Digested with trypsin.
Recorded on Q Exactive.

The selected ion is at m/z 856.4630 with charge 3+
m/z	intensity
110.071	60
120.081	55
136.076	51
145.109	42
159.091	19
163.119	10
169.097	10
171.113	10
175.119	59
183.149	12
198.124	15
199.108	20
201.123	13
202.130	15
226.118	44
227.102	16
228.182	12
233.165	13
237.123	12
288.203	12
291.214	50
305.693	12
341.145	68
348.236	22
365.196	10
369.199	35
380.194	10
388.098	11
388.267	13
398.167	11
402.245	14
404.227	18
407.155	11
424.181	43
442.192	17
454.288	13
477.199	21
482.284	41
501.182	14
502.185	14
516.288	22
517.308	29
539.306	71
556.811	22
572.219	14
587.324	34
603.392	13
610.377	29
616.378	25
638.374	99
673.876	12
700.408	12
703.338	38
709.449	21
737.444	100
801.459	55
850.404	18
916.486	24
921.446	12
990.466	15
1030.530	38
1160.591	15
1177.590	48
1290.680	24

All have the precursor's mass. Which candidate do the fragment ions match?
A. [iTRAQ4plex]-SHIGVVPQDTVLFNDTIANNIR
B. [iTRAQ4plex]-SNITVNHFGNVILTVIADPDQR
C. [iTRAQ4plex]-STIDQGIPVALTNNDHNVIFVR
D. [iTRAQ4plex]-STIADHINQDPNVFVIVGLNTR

A, sequence [iTRAQ4plex]-SHIGVVPQDTVLFNDTIANNIR.

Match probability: 0.99
Identified fragments: 110.071 [H immonium] | 120.081 [F immonium] | 145.109 [whole tag] | 171.113 [internal IG] | 175.119 [y1] | 198.124 [internal PQ-CO] | 201.123 [internal TV] | 226.118 [internal PQ] | 288.203 [y2] | 341.145 [internal PQD] | 369.199 [b2] | 402.245 [y3] | 442.192 [internal PQDT] | 454.288 [a3] | 482.284 [b3] | 516.288 [y4] | 539.306 [b4] | 587.324 [y5] | 610.377 [a5] | 638.374 [b5] | 700.408 [y6] | 709.449 [a6] | 737.444 [b6] | 801.459 [y7] | 916.486 [y8] | 1030.530 [y9] | 1177.590 [y10] | 1290.680 [y11]